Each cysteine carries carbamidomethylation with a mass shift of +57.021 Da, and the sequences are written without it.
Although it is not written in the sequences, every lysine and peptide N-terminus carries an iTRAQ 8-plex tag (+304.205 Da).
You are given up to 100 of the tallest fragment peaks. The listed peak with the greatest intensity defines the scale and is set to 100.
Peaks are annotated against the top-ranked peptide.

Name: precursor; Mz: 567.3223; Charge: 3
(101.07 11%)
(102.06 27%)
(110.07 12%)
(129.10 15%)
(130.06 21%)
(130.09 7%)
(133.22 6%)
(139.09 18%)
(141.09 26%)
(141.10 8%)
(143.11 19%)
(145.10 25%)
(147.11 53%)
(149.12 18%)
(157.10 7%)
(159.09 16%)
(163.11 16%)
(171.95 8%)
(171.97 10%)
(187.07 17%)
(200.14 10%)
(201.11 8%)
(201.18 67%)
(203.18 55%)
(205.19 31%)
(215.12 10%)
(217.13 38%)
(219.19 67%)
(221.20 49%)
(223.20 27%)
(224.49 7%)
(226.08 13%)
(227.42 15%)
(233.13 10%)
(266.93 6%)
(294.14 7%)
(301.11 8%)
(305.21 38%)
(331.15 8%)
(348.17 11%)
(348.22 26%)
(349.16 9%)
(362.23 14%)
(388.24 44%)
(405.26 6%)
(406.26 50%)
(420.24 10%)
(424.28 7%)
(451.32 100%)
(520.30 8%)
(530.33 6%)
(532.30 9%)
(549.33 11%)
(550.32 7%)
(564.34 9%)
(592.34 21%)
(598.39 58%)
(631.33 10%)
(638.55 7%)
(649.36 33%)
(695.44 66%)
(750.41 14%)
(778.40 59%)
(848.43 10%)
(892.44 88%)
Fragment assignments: 451.32 = y1 | 598.39 = y2 | 695.44 = y3 | 348.22 = y3 2+ | 406.26 = b1 | 592.34 = b2 | 649.36 = b3 | 778.40 = b4 | 892.44 = b5 | 564.34 = a2 | 750.41 = a4 | 102.06 = imm. E | 159.09 = imm. W | 305.21 = whole tag
Potential peptides:
1) TWGENIPFK, confident, 99%
Theoretical neutral mass: 1698.9555 Da; Matched intensity: 40%; Cleavages seen: 8 of 8; Residues the ladder does not order: none

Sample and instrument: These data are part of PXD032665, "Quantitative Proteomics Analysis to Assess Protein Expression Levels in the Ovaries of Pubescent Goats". Sampled organism(s): Capra hircus. Recorded for this sample: strain: Anhui white goat; material: ovary; itraq mix: prepubertal and pubertal ovaries. Cleaved with trypsin. Mass spectrometer used: Q Exactive HF.